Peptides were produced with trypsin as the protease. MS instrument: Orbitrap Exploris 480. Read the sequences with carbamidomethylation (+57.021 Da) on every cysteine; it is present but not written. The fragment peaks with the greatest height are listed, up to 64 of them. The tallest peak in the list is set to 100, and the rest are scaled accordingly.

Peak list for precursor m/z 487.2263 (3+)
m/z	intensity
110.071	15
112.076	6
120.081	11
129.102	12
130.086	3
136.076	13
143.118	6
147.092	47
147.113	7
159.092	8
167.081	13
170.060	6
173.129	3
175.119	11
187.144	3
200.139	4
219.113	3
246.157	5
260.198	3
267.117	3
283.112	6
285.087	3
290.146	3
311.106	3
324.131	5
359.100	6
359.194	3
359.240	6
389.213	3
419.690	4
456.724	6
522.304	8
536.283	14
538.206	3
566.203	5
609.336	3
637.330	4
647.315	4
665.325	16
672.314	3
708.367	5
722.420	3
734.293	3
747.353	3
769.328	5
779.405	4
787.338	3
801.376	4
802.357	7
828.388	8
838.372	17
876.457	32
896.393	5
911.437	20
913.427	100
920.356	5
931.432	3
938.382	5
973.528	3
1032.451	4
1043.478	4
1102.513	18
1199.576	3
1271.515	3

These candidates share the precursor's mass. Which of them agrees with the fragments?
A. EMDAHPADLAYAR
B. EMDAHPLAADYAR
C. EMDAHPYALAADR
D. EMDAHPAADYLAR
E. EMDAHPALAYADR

D, namely EMDAHPAADYLAR. Counting the matched b and y ions gives 6 for A, 5 for B, 5 for C, 9 for D and 6 for E.

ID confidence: 99%
Annotation:
imm. H 110.071
imm. Y 136.076
y1 175.119
y2 246.157
int(DAH) 324.131
y3 359.240
y4 522.304
b5-18 566.203
y5 637.330
y6 708.367
b7-18 734.293
y7 779.405
y8 876.457
b9-18 920.356
y11 1199.576
Likely interfering peptide: M[Oxidation]YEFVDR [z=2] - y2 290.146, b2 311.106, y3 389.213, y4 536.283, y5 665.325, y6 828.388